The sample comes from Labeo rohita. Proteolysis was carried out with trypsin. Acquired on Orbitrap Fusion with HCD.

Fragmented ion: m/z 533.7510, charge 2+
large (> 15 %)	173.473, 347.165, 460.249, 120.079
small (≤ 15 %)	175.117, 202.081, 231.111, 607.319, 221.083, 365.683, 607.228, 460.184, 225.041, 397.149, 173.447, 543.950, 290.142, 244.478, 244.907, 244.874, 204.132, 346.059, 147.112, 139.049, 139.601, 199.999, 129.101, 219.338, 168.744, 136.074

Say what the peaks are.
imm. F = 120.08; y1 = 175.12; internal SN = 202.08; a2 = 231.11; y2 = 290.14; y3 = 347.17; b4 = 460.18; y4 = 460.25; y5 = 607.32

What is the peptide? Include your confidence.
(-17.03)-QFSNFLGDR (confident)

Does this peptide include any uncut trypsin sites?
None.

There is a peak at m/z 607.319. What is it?
Ion: y5. m/z: 607.319. Corresponds to the last 5 residues (FLGDR), charge 1+.

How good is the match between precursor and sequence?
Against the calculated m/z of 533.7513, the error is -0.5 ppm.